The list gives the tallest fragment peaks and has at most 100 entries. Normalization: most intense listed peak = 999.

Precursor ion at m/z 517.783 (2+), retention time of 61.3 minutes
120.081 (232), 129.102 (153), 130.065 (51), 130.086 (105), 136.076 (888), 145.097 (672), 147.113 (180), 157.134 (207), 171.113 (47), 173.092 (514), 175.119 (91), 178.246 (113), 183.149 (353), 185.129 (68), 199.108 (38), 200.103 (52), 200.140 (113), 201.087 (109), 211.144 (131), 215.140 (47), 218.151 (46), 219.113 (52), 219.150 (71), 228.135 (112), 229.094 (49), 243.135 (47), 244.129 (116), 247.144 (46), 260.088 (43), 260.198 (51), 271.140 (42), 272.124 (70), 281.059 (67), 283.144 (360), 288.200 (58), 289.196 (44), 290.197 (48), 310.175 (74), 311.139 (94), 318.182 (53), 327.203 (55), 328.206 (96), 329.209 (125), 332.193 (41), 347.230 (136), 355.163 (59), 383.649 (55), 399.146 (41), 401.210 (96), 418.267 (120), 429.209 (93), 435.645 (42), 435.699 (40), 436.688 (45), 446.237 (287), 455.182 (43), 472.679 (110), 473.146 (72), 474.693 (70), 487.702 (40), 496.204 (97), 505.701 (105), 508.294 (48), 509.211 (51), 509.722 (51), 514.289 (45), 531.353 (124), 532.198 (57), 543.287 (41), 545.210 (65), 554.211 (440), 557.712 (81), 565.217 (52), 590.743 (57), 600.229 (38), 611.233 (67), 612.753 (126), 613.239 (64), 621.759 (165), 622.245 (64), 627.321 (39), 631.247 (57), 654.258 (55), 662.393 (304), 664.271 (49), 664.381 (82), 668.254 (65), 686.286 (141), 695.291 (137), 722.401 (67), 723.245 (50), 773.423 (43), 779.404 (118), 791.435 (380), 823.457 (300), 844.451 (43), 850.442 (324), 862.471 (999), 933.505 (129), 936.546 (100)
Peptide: TAAEMLASLK, probability 99%
Elemental formula: C44H79N11O15S
Share of listed intensity explained: 33%
Backbone bonds with an ion: 9 of 9
Precursor neutral mass: 1033.551 Da
What each peak is: 129.102 y(1)-H2O, 130.086 y(1)-NH3, 145.097 a(2), 147.113 y(1), 173.092 b(2), 244.129 b(3), 260.198 y(2), 272.124 int. AAE, 347.230 y(3), 355.163 b(4)-H2O, 418.267 y(4), 531.353 y(5), 662.393 y(6), 773.423 y(7)-H2O, 791.435 y(7), 862.471 y(8), 933.505 y(9)

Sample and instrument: Source organism: Moorella thermoacetica ATCC 39073. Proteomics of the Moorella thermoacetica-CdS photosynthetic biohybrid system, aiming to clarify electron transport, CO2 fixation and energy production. Sample conditions: strain: ATCC 39073. The digesting enzyme was trypsin. Fragmentation was carried out by HCD, with Orbitrap Fusion Lumos as the instrument.